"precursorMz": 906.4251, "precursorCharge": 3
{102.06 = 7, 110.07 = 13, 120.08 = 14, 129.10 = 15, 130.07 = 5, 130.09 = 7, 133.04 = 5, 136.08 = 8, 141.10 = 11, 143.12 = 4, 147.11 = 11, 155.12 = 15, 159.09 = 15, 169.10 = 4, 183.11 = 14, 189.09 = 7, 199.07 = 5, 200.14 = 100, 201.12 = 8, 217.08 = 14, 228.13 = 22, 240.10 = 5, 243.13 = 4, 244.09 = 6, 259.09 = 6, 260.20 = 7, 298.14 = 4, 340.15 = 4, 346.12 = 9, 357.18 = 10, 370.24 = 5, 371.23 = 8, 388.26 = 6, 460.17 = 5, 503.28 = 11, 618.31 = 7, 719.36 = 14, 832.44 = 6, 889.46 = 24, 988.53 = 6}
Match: NIEQC[Carbamidomethyl]LEHFNVSEEVGLTDDQIK
Estimated confidence: high, 99%
Also possible: none in contention
Modified residues: carbamidomethylation on C5 | Elemental formula: C115H181N31O43S | Calculated mass: 2716.2650 Da | Error: -4.2 ppm | Bond coverage: 11 of 22 | Neutral mass: 2716.253 Da | Residues whose order the peaks leave open: N1-I2, Q4-E14
Identified fragments:
| m/z | ion |
|---|---|
| 147.11 | y1 |
| 260.20 | y2 |
| 388.26 | y3 |
| 503.28 | y4 |
| 618.31 | y5 |
| 719.36 | y6 |
| 832.44 | y7 |
| 889.46 | y8 |
| 988.53 | y9 |
| 228.13 | b2 |
| 357.18 | b3 |
| 129.10 | y1-H2O |
| 130.09 | y1-NH3 |
| 370.24 | y3-H2O |
| 371.23 | y3-NH3 |
| 340.15 | b3-NH3 |
| 200.14 | a2 |
| 189.09 | int(SE-CO) |
| 199.07 | int(SE-H2O) |
| 217.08 | int(SE) |
| 243.13 | int(IE) |
| 244.09 | int(DQ) |
| 259.09 | int(EE) |
| 346.12 | int(SEE) |
| 460.17 | int(TDDQ) |
| 102.06 | immonium E |
| 110.07 | immonium H |
| 120.08 | immonium F |
| 133.04 | immonium C(cam) |

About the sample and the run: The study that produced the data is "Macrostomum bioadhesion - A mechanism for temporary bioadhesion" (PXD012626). The specimen is from Macrostomum lignano. The sample: strain: DV1. The digest was prepared with trypsin. Peptides were fragmented with HCD and the spectra were recorded on Q Exactive.